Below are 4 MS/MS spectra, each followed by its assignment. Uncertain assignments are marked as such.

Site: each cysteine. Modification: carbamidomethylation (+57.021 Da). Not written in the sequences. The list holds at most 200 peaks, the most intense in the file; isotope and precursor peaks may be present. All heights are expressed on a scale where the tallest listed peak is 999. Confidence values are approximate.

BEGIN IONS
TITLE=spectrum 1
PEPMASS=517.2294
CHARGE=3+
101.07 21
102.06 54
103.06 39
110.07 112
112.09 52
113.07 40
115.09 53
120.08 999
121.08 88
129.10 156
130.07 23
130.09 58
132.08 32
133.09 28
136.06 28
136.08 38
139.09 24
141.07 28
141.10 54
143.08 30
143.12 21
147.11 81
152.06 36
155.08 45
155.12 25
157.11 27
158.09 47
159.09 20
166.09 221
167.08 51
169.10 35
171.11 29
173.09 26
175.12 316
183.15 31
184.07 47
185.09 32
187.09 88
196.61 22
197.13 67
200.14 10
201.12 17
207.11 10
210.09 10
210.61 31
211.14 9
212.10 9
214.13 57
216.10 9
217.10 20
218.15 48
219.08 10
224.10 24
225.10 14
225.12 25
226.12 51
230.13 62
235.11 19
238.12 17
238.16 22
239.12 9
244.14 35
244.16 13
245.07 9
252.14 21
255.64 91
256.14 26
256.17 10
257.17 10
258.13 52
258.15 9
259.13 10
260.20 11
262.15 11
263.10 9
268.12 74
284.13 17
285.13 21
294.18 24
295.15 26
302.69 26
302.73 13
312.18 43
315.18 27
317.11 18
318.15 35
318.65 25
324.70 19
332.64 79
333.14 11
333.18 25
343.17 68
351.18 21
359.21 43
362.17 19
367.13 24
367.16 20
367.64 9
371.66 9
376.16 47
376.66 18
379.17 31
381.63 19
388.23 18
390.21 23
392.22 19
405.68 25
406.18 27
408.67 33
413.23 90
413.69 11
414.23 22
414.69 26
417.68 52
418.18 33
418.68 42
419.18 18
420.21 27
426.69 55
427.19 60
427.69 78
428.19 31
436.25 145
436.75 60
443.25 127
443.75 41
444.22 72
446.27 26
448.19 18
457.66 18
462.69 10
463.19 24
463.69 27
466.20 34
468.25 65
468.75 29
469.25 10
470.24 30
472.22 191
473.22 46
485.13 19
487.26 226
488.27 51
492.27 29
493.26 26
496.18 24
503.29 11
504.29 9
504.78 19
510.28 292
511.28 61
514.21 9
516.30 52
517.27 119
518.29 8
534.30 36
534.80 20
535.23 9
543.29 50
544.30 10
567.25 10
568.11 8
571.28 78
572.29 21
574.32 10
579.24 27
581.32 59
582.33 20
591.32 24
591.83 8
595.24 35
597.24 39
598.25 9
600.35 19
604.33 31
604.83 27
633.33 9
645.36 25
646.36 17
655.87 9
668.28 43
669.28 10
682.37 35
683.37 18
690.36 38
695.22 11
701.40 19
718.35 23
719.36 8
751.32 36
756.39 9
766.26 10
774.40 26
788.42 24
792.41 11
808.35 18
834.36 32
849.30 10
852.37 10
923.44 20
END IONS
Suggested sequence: RGS[Phospho]HDESTIPQSR, probability 98%
Intensity explained: 19%
Bonds covered: 9 of 12
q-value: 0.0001
Explained peaks:
- 101.07: immonium Q
- 102.06: immonium E
- 110.07: immonium H
- 112.09: immonium R-NH3
- 157.11: y1-H2O+
- 158.09: y1-NH3+
- 175.12: y1+
- 210.61: b4-H3PO4++
- 214.13: b2+
- 244.14: y4++
- 262.15: y2+
- 268.12: b5-H3PO4++
- 317.11: b5++
- 332.64: b6-H3PO4++
- 333.14: b6-H3PO4++ isotope
- 376.16: b7-H3PO4++
- 376.66: b7-H3PO4++ isotope
- 381.63: b6++
- 390.21: y3+
- 420.21: b4-H3PO4+
- 426.69: b8-H3PO4++
- 469.25: y4-H2O+
- 470.24: y4-NH3+
- 487.26: y4+
- 488.27: y4+ isotope
- 535.23: b5-H3PO4+
- 600.35: y5+
- 701.40: y6+
- 751.32: b7-H3PO4+
- 788.42: y7+
- 849.30: b7+
- 852.37: b8-H3PO4+

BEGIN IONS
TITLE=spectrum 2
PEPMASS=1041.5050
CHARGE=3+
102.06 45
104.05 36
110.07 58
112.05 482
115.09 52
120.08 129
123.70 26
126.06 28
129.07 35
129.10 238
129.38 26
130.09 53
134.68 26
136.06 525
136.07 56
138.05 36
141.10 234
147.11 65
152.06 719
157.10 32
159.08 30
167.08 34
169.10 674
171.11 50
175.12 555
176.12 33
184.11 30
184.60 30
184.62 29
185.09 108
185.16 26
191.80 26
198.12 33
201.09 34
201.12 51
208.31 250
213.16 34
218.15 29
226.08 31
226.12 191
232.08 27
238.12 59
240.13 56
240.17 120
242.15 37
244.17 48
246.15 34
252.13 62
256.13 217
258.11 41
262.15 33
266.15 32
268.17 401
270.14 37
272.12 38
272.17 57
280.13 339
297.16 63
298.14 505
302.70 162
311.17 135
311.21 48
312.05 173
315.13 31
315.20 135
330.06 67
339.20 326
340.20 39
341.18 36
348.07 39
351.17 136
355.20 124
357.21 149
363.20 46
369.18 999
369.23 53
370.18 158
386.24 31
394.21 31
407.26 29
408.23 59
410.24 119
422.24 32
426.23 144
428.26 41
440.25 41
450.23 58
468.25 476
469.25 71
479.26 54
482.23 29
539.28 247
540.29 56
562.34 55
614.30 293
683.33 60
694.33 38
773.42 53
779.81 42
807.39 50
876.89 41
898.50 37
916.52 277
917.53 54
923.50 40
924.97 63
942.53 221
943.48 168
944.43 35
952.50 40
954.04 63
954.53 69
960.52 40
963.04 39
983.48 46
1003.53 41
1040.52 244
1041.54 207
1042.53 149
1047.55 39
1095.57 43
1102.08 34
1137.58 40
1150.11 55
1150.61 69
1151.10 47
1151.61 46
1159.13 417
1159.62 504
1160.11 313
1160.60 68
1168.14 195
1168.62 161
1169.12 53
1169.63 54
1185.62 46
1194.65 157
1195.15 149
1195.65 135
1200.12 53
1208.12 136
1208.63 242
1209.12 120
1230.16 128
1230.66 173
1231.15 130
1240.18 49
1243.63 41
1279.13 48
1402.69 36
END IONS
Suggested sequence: [Acetyl]-ASPAVAAPQANGVTTLS[Phospho]RPQS[Phospho]PASVTSAKR, probability 45% / [Acetyl]-ASPAVAAPQANGVTT[Phospho]LSRPQS[Phospho]PASVTSAKR, probability 15% / [Acetyl]-ASPAVAAPQANGVT[Phospho]TLSRPQS[Phospho]PASVTSAKR, probability 10% / [Acetyl]-ASPAVAAPQANGVT[Phospho]T[Phospho]LSRPQSPASVTSAKR, probability 10%
These differ only in where the modification sits.
Explained peaks (first sequence):
- 175.12: y1+
- 176.12: y1+ isotope
- 201.09: b2+
- 238.12: int SPA-H2O
- 240.13: int AAP
- 242.15: int AVA
- 256.13: int SPA
- 268.17: int PAV
- 270.14: a3+
- 280.13: b3-H2O+
- 297.16: int APQ
- 298.14: b3+
- 339.20: int PAVA
- 341.18: a4+
- 351.17: b4-H2O+
- 355.20: int SPAV
- 369.18: b4+
- 370.18: b4+ isotope
- 410.24: y8++
- 440.25: a5+
- 450.23: b5-H2O+
- 468.25: b5+
- 469.25: b5+ isotope
- 539.28: b6+
- 540.29: b6+ isotope
- 562.34: y5+
- 916.52: y9+
- 917.53: y9+ isotope
- 924.97: y17-H3PO4++
- 1208.12: y23-H3PO4++
- 1208.63: y23-H3PO4++ isotope
- 1209.12: y23-H3PO4++ 2nd isotope
- 1243.63: y24-H3PO4++

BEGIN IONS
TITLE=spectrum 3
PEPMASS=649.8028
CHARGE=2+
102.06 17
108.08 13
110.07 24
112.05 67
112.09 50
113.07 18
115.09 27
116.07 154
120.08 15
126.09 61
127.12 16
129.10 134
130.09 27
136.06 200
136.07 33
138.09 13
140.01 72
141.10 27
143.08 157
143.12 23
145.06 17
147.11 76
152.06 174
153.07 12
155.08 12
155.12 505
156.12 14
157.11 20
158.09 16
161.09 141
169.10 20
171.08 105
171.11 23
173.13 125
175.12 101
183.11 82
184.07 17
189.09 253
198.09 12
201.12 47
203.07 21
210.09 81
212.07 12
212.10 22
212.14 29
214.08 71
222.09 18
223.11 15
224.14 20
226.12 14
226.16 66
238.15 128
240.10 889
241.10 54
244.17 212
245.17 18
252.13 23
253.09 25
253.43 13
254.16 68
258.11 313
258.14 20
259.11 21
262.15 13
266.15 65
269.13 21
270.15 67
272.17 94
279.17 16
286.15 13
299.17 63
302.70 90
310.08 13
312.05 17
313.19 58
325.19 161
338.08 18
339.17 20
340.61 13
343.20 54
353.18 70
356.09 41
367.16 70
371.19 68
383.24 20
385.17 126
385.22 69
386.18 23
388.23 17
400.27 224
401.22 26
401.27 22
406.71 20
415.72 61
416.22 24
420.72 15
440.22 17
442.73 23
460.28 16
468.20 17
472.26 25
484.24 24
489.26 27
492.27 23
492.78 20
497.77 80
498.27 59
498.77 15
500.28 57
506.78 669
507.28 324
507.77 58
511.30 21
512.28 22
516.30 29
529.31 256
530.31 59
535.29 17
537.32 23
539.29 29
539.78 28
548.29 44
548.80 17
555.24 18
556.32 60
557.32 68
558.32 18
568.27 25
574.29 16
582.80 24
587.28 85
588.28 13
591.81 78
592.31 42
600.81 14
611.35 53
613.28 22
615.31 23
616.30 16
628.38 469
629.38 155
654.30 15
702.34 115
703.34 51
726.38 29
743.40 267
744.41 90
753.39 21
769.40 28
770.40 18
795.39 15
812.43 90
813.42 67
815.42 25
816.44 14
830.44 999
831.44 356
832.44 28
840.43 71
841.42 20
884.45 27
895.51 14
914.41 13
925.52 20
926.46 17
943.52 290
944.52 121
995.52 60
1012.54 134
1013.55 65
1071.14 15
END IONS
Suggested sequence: STS[Phospho]ISDVERPK, probability 99%
Intensity explained: 53%
Bonds covered: 9 of 10
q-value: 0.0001
Explained peaks:
- 102.06: immonium E
- 112.09: immonium R-NH3
- 129.10: y1-H2O+
- 130.09: y1-NH3+
- 147.11: y1+
- 161.09: a2+
- 171.08: b2-H2O+
- 173.13: int IS-CO
- 183.11: int IS-H2O
- 189.09: b2+
- 201.12: int IS
- 203.07: int SD
- 226.16: y2-H2O+
- 244.17: y2+
- 245.17: y2+ isotope
- 254.16: int RP
- 258.11: b3-H3PO4+
- 259.11: b3-H3PO4+ isotope
- 286.15: int ER
- 338.08: b3-H2O+
- 356.09: b3+
- 371.19: b4-H3PO4+
- 383.24: y3-NH3+
- 385.22: int VER
- 400.27: y3+
- 401.27: y3+ isotope
- 406.71: y7-H2O++
- 415.72: y7++
- 416.22: y7++ isotope
- 472.26: y8++
- 506.78: y9-H3PO4++
- 507.28: y9-H3PO4++ isotope
- 507.77: y9-H3PO4++ 2nd isotope
- 511.30: y4-H2O+
- 529.31: y4+
- 530.31: y4+ isotope
- 600.81: p-H3PO4++
- 611.35: y5-NH3+
- 628.38: y5+
- 629.38: y5+ isotope
- 726.38: y6-NH3+
- 743.40: y6+
- 744.41: y6+ isotope
- 812.43: y7-H2O+
- 830.44: y7+
- 831.44: y7+ isotope
- 832.44: y7+ 2nd isotope
- 925.52: y8-H2O+
- 943.52: y8+
- 944.52: y8+ isotope
- 1012.54: y9-H3PO4+
- 1013.55: y9-H3PO4+ isotope

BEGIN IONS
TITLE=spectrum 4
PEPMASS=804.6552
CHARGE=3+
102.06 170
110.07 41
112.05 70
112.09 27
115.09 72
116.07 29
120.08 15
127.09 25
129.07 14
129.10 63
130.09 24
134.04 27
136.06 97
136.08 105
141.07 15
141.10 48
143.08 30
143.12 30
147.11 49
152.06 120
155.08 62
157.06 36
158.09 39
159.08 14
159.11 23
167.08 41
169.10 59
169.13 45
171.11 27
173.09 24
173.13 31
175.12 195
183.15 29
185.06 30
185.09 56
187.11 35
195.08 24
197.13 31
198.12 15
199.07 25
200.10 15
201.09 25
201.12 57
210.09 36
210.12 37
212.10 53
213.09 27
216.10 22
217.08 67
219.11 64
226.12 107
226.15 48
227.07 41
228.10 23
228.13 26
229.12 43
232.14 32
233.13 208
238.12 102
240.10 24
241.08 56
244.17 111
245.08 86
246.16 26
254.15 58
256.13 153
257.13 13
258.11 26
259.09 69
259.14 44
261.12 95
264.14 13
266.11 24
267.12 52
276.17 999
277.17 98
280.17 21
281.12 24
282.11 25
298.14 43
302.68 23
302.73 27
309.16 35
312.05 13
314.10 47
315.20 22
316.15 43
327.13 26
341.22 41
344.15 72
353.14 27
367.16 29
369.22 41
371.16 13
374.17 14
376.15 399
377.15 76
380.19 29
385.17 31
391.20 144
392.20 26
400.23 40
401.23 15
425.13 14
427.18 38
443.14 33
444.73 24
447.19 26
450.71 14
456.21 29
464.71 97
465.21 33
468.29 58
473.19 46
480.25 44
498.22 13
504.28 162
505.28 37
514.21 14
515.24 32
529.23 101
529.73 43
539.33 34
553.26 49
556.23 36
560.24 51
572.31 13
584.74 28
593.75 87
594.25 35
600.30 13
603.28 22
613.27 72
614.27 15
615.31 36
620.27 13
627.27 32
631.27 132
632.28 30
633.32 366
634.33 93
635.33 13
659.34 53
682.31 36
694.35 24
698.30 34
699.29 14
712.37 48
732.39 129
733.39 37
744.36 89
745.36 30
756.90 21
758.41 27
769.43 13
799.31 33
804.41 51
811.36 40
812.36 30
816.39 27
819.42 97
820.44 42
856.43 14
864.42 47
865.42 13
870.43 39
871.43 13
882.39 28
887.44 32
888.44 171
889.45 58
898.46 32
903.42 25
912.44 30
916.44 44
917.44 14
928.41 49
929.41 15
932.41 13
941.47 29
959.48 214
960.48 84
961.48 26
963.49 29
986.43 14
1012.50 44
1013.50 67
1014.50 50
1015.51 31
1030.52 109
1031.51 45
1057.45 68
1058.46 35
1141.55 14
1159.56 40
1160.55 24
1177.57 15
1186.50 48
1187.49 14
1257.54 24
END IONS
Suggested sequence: PYDPSALS[Phospho]DEEAAS[Phospho]SVELDTR, probability 98%
Intensity explained: 59%
Bonds covered: 14 of 20
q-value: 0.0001
Explained peaks:
- 102.06: immonium E
- 112.09: immonium R-NH3
- 115.09: int AA-CO
- 136.08: immonium Y
- 141.07: int SA-H2O
- 143.08: int AA
- 158.09: y1-NH3+
- 159.08: int SA
- 159.11: int SV-CO
- 167.08: int PS-H2O
- 169.10: int SV-H2O
- 173.09: int EA-CO
- 175.12: y1+
- 185.09: int PS
- 187.11: int SV
- 199.07: int DT-H2O
- 201.09: int EA
- 201.12: int VE-CO
- 213.09: int DP
- 217.08: int DT
- 227.07: int DE-H2O
- 229.12: int VE
- 233.13: a2+
- 238.12: int PSA-H2O
- 241.08: int EE-H2O
- 245.08: int DE
- 256.13: int PSA
- 259.09: int EE
- 259.14: y2-NH3+
- 261.12: b2+
- 276.17: y2+
- 277.17: y2+ isotope
- 298.14: int SVE-H2O
- 316.15: int SVE
- 374.17: y3-NH3+
- 376.15: b3+
- 377.15: b3+ isotope
- 391.20: y3+
- 392.20: y3+ isotope
- 444.73: y8-H3PO4++
- 480.25: y9-H3PO4++
- 504.28: y4+
- 505.28: y4+ isotope
- 529.23: y9++
- 529.73: y9++ isotope
- 560.24: b5+
- 603.28: a6+
- 613.27: b6-H2O+
- 614.27: b6-H2O+ isotope
- 615.31: y5-H2O+
- 620.27: y11-H2O++
- 631.27: b6+
- 632.28: b6+ isotope
- 633.32: y5+
- 634.33: y5+ isotope
- 635.33: y5+ 2nd isotope
- 732.39: y6+
- 744.36: b7+
- 745.36: b7+ isotope
- 819.42: y7+
- 888.44: y8-H3PO4+
- 889.45: y8-H3PO4+ isotope
- 928.41: b9-H3PO4+
- 929.41: b9-H3PO4+ isotope
- 959.48: y9-H3PO4+
- 960.48: y9-H3PO4+ isotope
- 961.48: y9-H3PO4+ 2nd isotope
- 1030.52: y10-H3PO4+
- 1057.45: y9+
- 1058.46: y9+ isotope
- 1159.56: y11-H3PO4+
- 1186.50: b11-H3PO4+
- 1187.49: b11-H3PO4+ isotope
- 1257.54: y11+

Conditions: The sample was sourced from Neurospora crassa. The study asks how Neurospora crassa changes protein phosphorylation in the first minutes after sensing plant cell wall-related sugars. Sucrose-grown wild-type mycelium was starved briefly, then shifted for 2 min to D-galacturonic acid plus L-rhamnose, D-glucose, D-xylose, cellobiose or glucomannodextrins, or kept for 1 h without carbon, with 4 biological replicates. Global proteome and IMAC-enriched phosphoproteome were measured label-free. Digestion was done with trypsin. MS/MS acquired on Q Exactive.